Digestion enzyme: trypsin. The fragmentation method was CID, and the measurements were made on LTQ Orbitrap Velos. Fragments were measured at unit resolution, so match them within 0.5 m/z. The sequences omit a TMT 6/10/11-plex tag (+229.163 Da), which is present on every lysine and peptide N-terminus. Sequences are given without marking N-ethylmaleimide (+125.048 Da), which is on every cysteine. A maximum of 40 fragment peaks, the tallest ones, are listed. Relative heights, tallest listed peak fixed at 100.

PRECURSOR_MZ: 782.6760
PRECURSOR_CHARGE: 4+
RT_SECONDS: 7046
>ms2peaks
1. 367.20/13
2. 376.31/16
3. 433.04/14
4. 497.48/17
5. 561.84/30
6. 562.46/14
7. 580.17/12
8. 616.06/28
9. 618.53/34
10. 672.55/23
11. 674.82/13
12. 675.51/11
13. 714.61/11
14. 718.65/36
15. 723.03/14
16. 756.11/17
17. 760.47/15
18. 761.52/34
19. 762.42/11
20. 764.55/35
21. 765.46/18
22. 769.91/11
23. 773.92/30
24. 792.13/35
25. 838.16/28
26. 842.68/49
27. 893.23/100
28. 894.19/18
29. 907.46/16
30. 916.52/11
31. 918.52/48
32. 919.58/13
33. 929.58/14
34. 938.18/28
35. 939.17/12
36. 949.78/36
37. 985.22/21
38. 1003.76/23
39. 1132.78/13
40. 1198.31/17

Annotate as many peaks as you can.
376.31: y(1) +K
367.20: y(2)^2 +K
433.04: y(3)^2 +M
497.48: y(4)^2 +E
561.84: y(5)^2 +E
618.53: y(6)^2 +L
674.82: y(7)^2 +I
718.65: y(8)^2 +S
792.13: y(9)^2 +F
842.68: y(10)^2 +T
893.23: y(11)^2 +T
949.78: y(12)^2 +L
985.22: y(13)^2 +A
672.55: b(11)^2
723.03: b(12)^2 +T
1003.76: b(17)^2
1132.78: b(19)^2 +EE
1198.31: b(20)^2 +M
764.55: b(13)-H2O^2
838.16: b(14)-H2O^2
938.18: b(16)-H2O^2 or y(21)^3

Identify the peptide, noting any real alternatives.
1) SASLDNGGCALTTFSILEEMKK	confident